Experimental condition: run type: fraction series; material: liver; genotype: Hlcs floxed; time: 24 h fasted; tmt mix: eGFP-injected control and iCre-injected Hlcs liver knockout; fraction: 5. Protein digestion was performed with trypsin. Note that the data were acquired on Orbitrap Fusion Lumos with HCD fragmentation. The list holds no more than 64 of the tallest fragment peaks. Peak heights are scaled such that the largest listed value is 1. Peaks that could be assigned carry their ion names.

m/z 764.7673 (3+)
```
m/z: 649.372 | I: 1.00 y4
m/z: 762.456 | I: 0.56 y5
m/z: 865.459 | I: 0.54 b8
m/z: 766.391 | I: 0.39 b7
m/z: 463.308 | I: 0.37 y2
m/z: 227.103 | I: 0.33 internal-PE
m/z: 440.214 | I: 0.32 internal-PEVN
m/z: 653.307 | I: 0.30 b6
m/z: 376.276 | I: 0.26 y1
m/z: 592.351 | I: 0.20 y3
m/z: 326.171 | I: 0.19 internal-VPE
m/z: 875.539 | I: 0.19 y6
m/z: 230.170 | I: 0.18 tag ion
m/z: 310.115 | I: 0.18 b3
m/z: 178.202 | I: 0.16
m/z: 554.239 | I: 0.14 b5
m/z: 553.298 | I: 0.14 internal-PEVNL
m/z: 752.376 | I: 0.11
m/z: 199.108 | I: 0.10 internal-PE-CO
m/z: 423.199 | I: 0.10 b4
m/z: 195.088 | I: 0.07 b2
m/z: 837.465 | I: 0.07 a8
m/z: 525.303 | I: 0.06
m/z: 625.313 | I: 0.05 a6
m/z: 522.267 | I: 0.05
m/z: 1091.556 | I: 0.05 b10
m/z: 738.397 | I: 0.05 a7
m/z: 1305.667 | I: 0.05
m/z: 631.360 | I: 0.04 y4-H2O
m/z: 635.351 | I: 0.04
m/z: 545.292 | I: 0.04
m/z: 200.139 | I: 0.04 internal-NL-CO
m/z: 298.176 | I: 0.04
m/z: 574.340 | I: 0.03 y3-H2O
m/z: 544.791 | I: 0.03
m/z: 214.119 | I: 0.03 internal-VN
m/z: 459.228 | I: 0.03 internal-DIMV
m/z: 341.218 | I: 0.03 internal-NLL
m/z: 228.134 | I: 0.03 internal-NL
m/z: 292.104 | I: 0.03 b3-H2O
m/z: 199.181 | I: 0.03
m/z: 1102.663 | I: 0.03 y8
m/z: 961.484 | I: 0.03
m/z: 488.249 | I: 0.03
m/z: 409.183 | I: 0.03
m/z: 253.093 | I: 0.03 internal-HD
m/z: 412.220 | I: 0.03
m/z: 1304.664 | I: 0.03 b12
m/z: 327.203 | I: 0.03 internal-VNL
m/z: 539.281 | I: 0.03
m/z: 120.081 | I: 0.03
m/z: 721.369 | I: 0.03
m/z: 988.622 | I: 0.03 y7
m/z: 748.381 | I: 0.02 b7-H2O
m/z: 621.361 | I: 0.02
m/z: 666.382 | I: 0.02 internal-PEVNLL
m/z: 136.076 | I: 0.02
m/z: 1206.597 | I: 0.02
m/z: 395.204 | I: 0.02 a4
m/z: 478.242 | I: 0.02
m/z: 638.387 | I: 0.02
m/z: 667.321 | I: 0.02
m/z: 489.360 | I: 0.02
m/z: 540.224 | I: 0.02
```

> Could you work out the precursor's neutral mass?
First m/z − 1.00728, then × 3: 2291.280 Da.

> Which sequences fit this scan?
* GHDIMVLVPEVNLLLGESK[+229.1629] | 0.99

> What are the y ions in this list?
y1, y2, y3, y4, y5, y6, y7 and y8.

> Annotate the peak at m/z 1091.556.
At m/z 1091.556 the ion is b10, which denotes the first 10 residues (GHDIMVLVPE), charge 1+.

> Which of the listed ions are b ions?
b2, b3, b4, b5, b6, b7, b8, b10 and b12.

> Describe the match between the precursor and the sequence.
The calculated m/z is 764.7660, so the error is +1.7 ppm.